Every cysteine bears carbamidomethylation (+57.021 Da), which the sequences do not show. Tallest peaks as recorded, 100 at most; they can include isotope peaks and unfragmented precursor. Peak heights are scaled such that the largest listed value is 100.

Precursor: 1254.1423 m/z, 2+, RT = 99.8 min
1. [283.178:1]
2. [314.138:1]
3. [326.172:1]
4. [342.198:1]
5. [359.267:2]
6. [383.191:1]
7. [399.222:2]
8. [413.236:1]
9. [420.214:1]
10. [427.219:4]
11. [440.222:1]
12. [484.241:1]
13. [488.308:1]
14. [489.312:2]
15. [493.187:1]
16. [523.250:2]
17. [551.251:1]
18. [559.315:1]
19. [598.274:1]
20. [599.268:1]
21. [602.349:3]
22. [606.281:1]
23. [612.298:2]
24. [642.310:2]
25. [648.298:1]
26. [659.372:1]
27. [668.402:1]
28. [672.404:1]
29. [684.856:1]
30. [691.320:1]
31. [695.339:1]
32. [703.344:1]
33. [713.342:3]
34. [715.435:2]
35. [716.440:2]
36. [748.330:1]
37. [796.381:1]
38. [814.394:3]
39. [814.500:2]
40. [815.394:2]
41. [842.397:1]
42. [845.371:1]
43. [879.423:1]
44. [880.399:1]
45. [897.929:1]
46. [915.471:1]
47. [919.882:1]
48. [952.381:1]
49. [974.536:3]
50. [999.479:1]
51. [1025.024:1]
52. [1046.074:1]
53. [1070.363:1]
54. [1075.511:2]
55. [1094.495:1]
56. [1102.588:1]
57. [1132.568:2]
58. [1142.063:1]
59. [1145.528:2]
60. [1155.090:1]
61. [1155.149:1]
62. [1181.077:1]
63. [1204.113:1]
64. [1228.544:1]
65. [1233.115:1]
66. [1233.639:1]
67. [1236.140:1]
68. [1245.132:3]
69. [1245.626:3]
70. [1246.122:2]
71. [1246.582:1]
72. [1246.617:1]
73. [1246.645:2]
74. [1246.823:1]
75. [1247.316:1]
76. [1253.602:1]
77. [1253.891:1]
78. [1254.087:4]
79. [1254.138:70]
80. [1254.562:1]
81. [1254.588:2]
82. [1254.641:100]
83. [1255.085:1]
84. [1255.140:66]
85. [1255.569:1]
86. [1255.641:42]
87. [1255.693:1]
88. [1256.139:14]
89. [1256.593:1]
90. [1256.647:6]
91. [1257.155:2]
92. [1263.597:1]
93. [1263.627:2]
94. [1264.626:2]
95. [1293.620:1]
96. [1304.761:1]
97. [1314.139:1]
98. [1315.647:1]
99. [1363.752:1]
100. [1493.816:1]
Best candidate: TPDIGGTATTTQFIECVLNEIVK, probability 99%
Molecular formula: C109H179N27O38S | Mass error: +3.0 ppm | Matched intensity: 77% | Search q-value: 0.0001
Ion assignments:
314.138: b3
326.172: PDI internal
359.267: y3
383.191: PDIG internal
399.222: a4
427.219: b4
484.241: b5
488.308: y4
523.250: b6-H2O
602.349: y5
642.310: b7
695.339: b8-H2O
713.342: b8
715.435: y6
796.381: b9-H2O
814.394: b9
814.500: y7
815.394: b9 iso1
974.536: y8
1155.090: y21++
1245.132: parent-H2O++
1245.626: parent-H2O++ iso1
1246.122: parent-H2O++ iso2
1246.617: parent-H2O++ iso3
1254.138: parent++
1254.641: parent++ iso1
1255.140: parent++ iso2
1255.641: parent++ iso3

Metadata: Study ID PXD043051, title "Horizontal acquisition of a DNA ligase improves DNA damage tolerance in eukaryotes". Source species: Adineta vaga. Conditions of this sample: material: whole animal soluble protein extract. Protease used: trypsin. The measurements were made on timsTOF Pro.